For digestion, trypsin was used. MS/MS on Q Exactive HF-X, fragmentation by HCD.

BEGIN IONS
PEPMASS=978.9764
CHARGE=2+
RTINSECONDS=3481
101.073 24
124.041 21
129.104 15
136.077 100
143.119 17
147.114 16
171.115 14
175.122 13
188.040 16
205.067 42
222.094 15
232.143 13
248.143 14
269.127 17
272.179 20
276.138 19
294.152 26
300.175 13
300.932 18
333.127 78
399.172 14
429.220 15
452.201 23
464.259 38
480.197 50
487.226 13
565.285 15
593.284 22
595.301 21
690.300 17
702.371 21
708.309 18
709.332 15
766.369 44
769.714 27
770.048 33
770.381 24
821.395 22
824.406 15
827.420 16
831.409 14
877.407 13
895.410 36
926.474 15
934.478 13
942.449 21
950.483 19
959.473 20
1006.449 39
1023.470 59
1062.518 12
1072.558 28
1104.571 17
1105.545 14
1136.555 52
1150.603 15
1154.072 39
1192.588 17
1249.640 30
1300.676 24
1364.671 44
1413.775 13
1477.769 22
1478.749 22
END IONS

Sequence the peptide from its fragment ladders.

Precursor (2+) at m/z 978.9764: neutral mass 1955.938 Da.

y ladder, starting at 19.018 for water plus a proton, read from the C-terminus:
y1 147.114: +128.096 = K
y2 294.152: +147.038 = M(+15.99)
y4 464.259: +170.107 = a gap (could be A + V, or G + L/I, in either order)
y5 595.301: +131.042 = M
y7 766.369: +171.068 = a gap (could be G + N, in either order)
y8 895.410: +129.041 = E
y9 1023.470: +128.060 = Q
y10 1136.555: +113.085 = L/I
y11 1249.640: +113.085 = L/I
y12 1364.671: +115.031 = D
From: last y ion; to: whole peptide (MH+); difference: 592.27 = a gap of unknown composition

b-ion ladder, read starting at the N-terminus, from a single proton (1.007):
b2 205.067: +204.060 = a gap (could be C + T, or G + M(+15.99), in either order)
b3 333.127: +128.060 = Q
b4 480.197: +147.070 = F
b5 593.284: +113.087 = L/I
b6 708.309: +115.025 = D
b7 821.395: +113.086 = L/I
b8 934.478: +113.083 = L/I

Result: [204.060]QFLDLLQE[171.068]M[170.107]M[+15.9949]K, incomplete where a mass is shown. Each L may be isoleucine.

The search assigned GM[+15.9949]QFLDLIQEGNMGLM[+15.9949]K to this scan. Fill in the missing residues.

GM[+15.9949] weighs 204.057, for the gap of 204.060.
GN weighs 171.064, for the gap of 171.068.
GL weighs 170.106, for the gap of 170.107.
Peptide mass: 1955.915 Da (calculated).

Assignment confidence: almost certain
Annotation:
- 333.127: b(3)
- 1023.470: y(9)
- 1136.555: y(10)
- 480.197: b(4)
- 1364.671: y(12)
- 766.369: y(7)
- 205.067: b(2)
- 1006.449: y(9)-17
- 464.259: y(4)
- 895.410: y(8)
- 1249.640: y(11)
- 1072.558: y(10)-64
- 294.152: y(2)
- 1300.676: y(12)-64
- 101.073: imm Q
- 452.201: a(4)
- 821.395: b(7)
- 593.284: b(5)
- 595.301: y(5)
- 702.371: y(7)-64
- 959.473: y(9)-64
- 276.138: y(2)-18
- 708.309: b(6)
- 690.300: b(6)-18
- 269.127: b(3)-64
- 143.119: internal GL-28
- 147.114: y(1)
- 129.104: y(1)-18
- 565.285: a(5)
- 171.115: internal GL
- 831.409: y(8)-64
- 877.407: y(8)-18
- 934.478: b(8)